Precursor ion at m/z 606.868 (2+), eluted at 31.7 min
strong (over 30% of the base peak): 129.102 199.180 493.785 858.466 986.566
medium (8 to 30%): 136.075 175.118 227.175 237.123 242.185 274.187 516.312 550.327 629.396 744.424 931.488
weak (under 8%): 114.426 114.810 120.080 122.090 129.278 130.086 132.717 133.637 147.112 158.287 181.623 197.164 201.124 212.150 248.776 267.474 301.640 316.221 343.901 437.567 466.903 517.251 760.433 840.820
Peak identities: y1 = 175.118 | y2 = 274.187 | y4 = 516.312 | y5 = 629.396 | y6 = 744.424 | y7 = 858.466 | y8 = 986.566 | y8²⁺ = 493.785 | y9²⁺ = 550.327 | b2 = 227.175 | a2 = 199.180 | internal LK = 242.185
Best match: ILKNDILEVR
Estimated confidence: 99%
Not ruled out: n/a
Modifications: none; Calculated mass: 1211.7238 Da; Share of listed intensity explained: 59%; Bonds covered: 8 of 9; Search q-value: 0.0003; Observed mass: 1211.721 Da; Order not shown by the fragments: L7-E8

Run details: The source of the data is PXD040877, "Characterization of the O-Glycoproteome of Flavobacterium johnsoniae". Origin (species): Flavobacterium johnsoniae UW101. enzyme=trypsin. Recorded on Orbitrap Fusion Lumos.